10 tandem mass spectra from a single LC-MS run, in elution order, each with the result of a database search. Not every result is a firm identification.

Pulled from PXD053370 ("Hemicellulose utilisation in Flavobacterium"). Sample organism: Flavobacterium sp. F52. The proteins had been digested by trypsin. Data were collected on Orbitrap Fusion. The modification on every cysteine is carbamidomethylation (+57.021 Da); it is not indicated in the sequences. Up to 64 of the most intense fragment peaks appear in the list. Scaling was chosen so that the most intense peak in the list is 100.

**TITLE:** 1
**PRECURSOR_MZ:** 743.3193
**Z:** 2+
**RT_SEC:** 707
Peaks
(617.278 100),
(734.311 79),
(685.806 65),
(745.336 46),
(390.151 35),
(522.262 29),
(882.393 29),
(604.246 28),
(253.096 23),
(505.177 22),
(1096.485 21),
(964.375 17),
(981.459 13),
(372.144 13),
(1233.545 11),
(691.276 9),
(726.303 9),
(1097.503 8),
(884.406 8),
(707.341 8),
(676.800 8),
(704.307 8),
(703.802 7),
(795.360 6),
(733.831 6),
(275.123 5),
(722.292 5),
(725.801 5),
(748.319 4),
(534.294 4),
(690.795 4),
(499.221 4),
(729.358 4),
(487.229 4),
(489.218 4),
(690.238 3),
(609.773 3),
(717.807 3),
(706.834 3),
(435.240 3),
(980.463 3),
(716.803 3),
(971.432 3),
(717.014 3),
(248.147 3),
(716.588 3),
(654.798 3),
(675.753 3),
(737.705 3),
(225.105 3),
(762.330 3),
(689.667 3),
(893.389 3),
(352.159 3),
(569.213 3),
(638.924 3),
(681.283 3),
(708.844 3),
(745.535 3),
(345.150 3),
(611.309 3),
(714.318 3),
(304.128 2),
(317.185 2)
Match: DHHDVSGTDSPYR (99%)
Calculated monoisotopic mass: 1484.6280 Da
Fragment annotation:
435.24 → y3
522.26 → y4
795.36 → y7
882.39 → y8
981.46 → y9
1096.49 → y10
1233.55 → y11
617.28 → y11^2
685.81 → y12^2
253.10 → b2
390.15 → b3
505.18 → b4
604.25 → b5
691.28 → b6
964.38 → b9
676.80 → y12-18^2
372.14 → b3-18
734.31 → p-18^2
275.12 → internal HH
352.16 → internal HDV
489.22 → internal HHDV

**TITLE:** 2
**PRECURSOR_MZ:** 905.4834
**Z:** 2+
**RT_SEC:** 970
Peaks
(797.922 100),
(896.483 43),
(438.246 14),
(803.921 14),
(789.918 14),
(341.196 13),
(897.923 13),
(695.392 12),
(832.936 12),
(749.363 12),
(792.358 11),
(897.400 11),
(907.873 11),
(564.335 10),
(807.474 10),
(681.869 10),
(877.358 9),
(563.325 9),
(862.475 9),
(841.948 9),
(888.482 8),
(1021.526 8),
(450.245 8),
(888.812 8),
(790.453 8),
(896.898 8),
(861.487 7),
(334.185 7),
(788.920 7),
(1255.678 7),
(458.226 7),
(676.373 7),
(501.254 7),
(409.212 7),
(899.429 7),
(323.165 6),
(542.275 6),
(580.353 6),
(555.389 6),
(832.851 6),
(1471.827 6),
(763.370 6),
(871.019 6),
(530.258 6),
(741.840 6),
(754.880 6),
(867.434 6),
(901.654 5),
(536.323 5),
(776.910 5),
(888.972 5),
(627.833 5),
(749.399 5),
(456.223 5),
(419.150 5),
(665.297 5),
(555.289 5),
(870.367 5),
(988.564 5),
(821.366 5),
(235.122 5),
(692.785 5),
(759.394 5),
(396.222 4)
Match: SKPHLNIGTIGHVDHGK (99%)
Calculated monoisotopic mass: 1808.9646 Da
Fragment annotation:
341.20 → y3
456.22 → y4
555.29 → y5
749.36 → y7
749.40 → y14^2
797.92 → y15^2
450.25 → b4
563.33 → b5
790.45 → b7
1255.68 → b12
803.92 → b15^2
788.92 → y15-18^2
896.48 → p-18^2

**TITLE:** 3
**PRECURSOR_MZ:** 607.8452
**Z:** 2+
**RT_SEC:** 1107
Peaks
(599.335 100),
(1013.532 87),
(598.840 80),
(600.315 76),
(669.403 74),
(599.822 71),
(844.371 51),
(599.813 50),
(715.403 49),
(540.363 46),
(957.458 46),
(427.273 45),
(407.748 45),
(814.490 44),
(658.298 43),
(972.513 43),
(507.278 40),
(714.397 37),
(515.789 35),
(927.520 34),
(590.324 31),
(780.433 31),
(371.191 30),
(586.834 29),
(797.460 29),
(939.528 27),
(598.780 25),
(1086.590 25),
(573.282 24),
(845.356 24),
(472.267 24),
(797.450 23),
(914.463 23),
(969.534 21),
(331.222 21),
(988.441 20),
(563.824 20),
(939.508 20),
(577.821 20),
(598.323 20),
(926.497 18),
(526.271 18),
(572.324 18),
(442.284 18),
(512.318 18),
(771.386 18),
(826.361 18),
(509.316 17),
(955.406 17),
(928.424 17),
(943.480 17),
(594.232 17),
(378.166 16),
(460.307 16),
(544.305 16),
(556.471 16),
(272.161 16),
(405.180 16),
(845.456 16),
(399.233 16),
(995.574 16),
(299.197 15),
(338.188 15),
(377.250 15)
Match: ALSEQEIIRR (99%)
Calculated monoisotopic mass: 1213.6779 Da
Protein match: Lysine--tRNA ligase (lysS, A0AAC9CXF9)
Location: 2-11
Fragment annotation:
331.22 → y2
814.49 → y6
407.75 → y6^2
472.27 → y7^2
515.79 → y8^2
572.32 → y9^2
272.16 → b3
658.30 → b6
771.39 → b7
427.27 → y3-17
540.36 → y4-17
669.40 → y5-17
797.46 → y6-17
399.23 → y6-17^2
926.50 → y7-17
1013.53 → y8-17
507.28 → y8-17^2
563.82 → y9-17^2
598.84 → p-18^2
599.34 → p-17^2
371.19 → internal QEI
512.32 → internal EIIR

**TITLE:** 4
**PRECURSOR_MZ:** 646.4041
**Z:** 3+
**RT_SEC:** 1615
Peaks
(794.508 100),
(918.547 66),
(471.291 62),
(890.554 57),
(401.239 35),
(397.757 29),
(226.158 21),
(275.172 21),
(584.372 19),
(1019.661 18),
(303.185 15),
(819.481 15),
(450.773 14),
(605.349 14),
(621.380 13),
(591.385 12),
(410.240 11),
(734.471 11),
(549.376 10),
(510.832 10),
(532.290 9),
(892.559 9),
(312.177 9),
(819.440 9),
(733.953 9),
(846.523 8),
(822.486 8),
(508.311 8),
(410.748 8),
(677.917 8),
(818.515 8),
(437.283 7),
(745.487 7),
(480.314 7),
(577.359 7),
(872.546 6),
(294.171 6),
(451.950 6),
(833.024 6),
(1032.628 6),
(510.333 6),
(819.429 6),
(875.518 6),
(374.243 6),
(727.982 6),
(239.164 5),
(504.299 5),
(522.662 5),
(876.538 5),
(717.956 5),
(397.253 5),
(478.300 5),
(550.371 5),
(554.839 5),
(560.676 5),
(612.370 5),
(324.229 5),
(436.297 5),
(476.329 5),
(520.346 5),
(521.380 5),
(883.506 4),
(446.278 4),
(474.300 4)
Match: LRPHTLTVPKPLIPVAGK (99%)
Calculated monoisotopic mass: 1936.1986 Da
Fragment annotation:
275.17 → y3
374.24 → y4
471.29 → y5
584.37 → y6
794.51 → y8
397.76 → y8^2
1019.66 → y10
510.33 → y10^2
504.30 → b4
605.35 → b5
303.19 → b5^2
819.48 → b7
410.24 → b7^2
918.55 → b8
508.31 → b9^2
733.95 → b13^2
294.17 → b5-18^2
401.24 → b7-18^2
450.77 → b8-18^2
612.37 → b11-17^2
890.55 → a8
324.23 → internal PLI
520.35 → internal PLIPV
549.38 → internal PKPLI
591.39 → internal PLIPVA

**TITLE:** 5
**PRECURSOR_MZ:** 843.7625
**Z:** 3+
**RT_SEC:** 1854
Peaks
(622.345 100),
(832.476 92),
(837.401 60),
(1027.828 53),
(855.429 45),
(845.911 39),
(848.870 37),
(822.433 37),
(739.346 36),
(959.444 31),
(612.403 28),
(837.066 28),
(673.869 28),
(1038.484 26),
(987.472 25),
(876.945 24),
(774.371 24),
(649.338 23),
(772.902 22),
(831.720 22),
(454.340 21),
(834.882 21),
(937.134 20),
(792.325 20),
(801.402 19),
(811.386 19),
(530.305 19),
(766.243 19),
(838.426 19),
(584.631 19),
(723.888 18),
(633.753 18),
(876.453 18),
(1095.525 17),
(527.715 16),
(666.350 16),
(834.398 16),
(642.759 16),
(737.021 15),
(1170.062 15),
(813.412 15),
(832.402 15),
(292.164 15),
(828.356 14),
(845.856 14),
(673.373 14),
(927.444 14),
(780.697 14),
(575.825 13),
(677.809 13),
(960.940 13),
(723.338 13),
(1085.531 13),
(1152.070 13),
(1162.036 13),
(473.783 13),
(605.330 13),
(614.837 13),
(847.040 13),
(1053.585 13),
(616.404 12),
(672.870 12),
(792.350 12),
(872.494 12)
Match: KVIISAPSADAPM[+15.9949]FVMGVNHETAK (85%)
Calculated monoisotopic mass: 2528.2767 Da
Protein match: Glyceraldehyde-3-phosphate dehydrogenase (gapA, A0A1G5HCQ8)
Location: 117-140
Fragment annotation:
855.43 → y8
1085.53 → y10
774.37 → y14^2
959.44 → y18^2
1038.48 → y20^2
454.34 → b4
612.40 → b6
1053.59 → b11
575.83 → b12^2
649.34 → b13^2
927.44 → y18-64^2
822.43 → p-64^3

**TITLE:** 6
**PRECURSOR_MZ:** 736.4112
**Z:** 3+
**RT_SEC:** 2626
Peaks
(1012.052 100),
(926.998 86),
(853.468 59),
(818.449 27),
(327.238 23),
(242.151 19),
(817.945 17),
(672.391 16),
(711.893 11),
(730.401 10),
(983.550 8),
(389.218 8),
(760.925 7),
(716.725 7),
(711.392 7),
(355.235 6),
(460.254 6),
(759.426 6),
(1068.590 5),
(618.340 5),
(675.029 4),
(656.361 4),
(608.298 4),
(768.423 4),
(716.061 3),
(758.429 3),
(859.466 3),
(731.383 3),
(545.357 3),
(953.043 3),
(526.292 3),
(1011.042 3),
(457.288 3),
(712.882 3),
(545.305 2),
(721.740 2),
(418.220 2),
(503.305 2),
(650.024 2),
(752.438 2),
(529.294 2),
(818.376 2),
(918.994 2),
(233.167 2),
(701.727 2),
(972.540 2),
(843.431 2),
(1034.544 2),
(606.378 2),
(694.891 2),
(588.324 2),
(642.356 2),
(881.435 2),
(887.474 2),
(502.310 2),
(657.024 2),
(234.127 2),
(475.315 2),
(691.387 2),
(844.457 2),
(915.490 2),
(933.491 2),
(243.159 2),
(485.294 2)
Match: ALGLFANVRPTFTFPSLLDK (99%)
Calculated monoisotopic mass: 2206.2150 Da
Fragment annotation:
672.39 → y6
711.39 → y12^2
760.93 → y13^2
817.95 → y14^2
853.47 → y15^2
927.00 → y16^2
983.55 → y17^2
1012.05 → y18^2
1068.59 → y19^2
242.15 → b3
355.24 → b4
502.31 → b5
694.89 → b13^2
768.42 → b14^2
844.46 → y15-18^2
759.43 → b14-18^2
327.24 → a4
730.40 → p-18^3
389.22 → internal GLFA
711.89 → y12^2 M+1
818.45 → y14^2 M+1

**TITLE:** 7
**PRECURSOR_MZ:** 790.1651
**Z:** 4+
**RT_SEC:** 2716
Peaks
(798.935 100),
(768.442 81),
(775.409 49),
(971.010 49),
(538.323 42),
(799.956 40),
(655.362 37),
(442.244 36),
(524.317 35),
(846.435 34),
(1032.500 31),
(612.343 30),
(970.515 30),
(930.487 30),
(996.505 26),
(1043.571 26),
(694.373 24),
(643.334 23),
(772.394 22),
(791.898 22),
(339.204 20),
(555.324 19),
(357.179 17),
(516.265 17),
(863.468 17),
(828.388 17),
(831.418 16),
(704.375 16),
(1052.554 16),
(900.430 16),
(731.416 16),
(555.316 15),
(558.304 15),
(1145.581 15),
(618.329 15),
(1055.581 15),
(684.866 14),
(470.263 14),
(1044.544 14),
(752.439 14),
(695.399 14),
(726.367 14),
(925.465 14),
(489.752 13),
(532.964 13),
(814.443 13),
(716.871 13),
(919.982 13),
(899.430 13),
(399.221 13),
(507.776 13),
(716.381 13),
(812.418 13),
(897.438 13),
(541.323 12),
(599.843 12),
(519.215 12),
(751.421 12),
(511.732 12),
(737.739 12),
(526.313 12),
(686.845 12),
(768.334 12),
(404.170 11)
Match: KNPIAMLWTYTNQPIQILDAAYGLSHAK (99%)
Calculated monoisotopic mass: 3156.6430 Da
Fragment annotation:
442.24 → y4
555.32 → y5
612.34 → y6
775.41 → y7
846.44 → y8
1032.50 → y10
1145.58 → y11
798.94 → y15^2
532.96 → y15^3
919.98 → y17^2
970.52 → y18^2
524.32 → b5
655.36 → b6
768.44 → b7
1055.58 → b9
684.87 → y13-18^2
751.42 → b7-17
772.39 → b13-18^2
339.20 → internal QPI
470.26 → internal QILD
971.01 → y18^2 M+1

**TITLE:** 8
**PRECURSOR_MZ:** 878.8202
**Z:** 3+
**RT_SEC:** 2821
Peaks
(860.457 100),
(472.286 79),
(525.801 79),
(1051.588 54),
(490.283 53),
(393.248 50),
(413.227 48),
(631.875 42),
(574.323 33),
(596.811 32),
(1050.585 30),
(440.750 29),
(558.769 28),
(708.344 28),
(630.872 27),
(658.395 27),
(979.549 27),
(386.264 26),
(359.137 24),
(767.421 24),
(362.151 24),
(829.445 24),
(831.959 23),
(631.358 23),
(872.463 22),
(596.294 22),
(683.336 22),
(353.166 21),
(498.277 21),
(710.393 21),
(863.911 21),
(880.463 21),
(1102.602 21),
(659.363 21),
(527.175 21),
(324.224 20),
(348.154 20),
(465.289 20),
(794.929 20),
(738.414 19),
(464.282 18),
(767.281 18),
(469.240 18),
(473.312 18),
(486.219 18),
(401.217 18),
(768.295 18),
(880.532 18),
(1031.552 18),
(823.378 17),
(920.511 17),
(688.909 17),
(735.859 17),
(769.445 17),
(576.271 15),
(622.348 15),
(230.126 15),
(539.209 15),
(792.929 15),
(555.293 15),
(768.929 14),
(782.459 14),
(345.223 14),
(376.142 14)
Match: VPSNLNLAAVAPLLCAGITTWSPLR (60%)
Fragment annotation:
472.29 → y4
860.46 → y7
792.93 → y14^2
738.41 → b7
979.55 → b10
1050.59 → b11

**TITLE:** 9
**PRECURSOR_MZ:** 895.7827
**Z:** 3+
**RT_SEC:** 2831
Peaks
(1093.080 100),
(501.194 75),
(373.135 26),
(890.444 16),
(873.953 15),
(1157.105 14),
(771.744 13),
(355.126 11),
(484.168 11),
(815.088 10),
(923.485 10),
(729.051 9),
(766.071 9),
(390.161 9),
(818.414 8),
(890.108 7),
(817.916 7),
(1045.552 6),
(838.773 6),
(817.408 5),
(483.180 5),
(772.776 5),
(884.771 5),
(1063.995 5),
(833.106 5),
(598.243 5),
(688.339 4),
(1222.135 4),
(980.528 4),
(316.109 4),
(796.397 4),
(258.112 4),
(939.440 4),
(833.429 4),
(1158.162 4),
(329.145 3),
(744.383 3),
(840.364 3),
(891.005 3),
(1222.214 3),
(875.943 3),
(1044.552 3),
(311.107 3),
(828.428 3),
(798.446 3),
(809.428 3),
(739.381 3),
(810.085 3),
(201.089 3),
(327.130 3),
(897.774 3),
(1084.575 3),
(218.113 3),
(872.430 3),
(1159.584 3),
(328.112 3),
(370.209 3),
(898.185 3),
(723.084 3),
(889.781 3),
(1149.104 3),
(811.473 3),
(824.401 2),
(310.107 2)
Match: GDAEQPELVIFIDEAHLIFNEASK (90%)
Calculated monoisotopic mass: 2684.3334 Da
Protein match: Putative ATPase (NU08_1500, A0A444W0E2)
Location: 278-301
Fragment annotation:
817.41 → y14^2
873.95 → y15^2
923.49 → y16^2
1044.55 → y18^2
1093.08 → y19^2
1157.11 → y20^2
373.14 → b4
501.19 → b5
598.24 → b6
840.36 → b8
939.44 → b9
1084.58 → y19-17^2
355.13 → b4-18
483.18 → b5-18
484.17 → b5-17
889.78 → p-18^3
890.11 → p-17^3
329.15 → internal AEQ
817.92 → y14^2 M+1
818.41 → y14^2 M+2
890.44 → p-17^3 M+1

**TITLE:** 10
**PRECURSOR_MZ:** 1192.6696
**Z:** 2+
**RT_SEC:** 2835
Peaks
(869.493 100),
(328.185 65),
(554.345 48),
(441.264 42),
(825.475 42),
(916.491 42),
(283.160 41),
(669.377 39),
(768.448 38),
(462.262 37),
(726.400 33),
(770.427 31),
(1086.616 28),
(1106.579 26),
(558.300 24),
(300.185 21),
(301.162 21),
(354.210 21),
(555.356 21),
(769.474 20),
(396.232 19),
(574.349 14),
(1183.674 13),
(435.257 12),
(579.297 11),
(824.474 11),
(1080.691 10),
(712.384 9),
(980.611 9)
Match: DVLLLDVTPLSLGIETMGGVLTK (90%)
Calculated monoisotopic mass: 2383.3284 Da
Protein match: Chaperone protein DnaK (dnaK, A0AAC9CWC2)
Location: 382-404
Fragment annotation:
574.35 → y6
328.19 → b3
441.26 → b4
554.35 → b5
669.38 → b6
768.45 → b7
869.49 → b8
300.19 → a3
1183.67 → p-18^2